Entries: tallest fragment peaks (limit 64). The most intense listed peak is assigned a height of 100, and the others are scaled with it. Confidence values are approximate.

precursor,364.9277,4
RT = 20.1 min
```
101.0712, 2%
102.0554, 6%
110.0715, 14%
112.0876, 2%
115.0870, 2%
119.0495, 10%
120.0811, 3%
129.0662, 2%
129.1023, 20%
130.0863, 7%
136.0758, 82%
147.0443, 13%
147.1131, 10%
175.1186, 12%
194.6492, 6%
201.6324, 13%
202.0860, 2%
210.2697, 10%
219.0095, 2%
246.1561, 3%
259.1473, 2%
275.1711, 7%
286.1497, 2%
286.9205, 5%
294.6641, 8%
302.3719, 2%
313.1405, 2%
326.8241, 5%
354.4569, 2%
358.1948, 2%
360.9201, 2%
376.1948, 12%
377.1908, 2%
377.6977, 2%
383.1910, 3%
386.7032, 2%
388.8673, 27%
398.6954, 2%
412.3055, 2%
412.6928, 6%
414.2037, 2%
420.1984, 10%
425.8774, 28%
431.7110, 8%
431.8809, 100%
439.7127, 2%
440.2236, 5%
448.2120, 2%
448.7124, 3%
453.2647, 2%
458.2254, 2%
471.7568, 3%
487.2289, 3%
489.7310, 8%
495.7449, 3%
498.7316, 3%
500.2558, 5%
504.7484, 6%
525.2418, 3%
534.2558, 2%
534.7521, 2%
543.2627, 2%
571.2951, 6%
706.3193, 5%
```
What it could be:
- YEREQYADRAR, 0.99
Modifications: none | Calculated mass: 1455.6855 Da | Mass error: -2.6 ppm | Share of listed intensity explained: 59% | Backbone bonds with an ion: 10 of 10 | Species: Homo sapiens
Identified fragments:
y1 175.12
y2 246.16
y3^2+ 201.63
y4^2+ 259.15
y5^2+ 294.66
y6^2+ 376.19
y7^2+ 440.22
y8^2+ 504.75
y9^3+ 388.87
y10^3+ 431.88
b5 706.32
y4-NH3 500.26
y5-NH3 571.30
y5-NH3^2+ 286.15
y7-NH3^2+ 431.71
y8-H2O^2+ 495.74
imm Q 101.07
imm E 102.06
imm R-NH3 112.09
imm Y 136.08

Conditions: Biological source: Homo sapiens. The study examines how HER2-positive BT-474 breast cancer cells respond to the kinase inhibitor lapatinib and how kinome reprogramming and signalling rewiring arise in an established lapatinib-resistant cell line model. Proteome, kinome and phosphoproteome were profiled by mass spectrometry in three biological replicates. Sample details: material: cultured breast cancer cells. The protease here was trypsin. These are HCD spectra.